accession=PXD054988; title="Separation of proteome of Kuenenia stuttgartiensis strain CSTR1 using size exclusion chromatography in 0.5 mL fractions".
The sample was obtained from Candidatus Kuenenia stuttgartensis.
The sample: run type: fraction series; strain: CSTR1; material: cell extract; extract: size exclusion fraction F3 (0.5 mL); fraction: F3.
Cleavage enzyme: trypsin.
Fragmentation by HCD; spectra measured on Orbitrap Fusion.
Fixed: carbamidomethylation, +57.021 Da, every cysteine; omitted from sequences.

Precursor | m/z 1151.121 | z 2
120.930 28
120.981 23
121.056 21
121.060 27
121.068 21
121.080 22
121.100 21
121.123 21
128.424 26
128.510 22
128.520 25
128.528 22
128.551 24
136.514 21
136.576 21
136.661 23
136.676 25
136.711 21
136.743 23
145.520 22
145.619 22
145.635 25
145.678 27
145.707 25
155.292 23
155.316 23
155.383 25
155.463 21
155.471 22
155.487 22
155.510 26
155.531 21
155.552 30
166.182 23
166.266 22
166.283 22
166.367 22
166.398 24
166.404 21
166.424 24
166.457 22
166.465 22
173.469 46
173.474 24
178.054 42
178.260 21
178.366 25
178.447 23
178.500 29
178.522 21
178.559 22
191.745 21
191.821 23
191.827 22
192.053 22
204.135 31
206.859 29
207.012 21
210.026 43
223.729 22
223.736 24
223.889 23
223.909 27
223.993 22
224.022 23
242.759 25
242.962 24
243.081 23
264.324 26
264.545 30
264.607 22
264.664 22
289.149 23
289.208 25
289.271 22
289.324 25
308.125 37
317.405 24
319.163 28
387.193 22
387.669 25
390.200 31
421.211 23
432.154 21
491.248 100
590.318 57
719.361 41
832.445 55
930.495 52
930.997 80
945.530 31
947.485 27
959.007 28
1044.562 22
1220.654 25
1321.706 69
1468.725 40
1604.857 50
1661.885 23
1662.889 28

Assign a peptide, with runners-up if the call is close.
ITLGGPTGPSVTFQILEVTADGK - secure

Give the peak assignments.
204.135 → y_2
319.163 → y_3
387.193 → int VTAD
390.200 → y_4
491.248 → y_5
590.318 → y_6
719.361 → y_7
832.445 → y_8
930.495 → y_18++
930.997 → y_18++ M+1
945.530 → y_9
959.007 → y_19++
1220.654 → y_11
1321.706 → y_12
1604.857 → y_15
1661.885 → y_16
1662.889 → y_16 M+1

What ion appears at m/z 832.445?
The identity of the m/z 832.445 peak is y_8: the last 8 residues (LEVTADGK), charge 1+.

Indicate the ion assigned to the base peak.
The peak at m/z 491.248 is y_5: the last 5 residues (TADGK), charge 1+.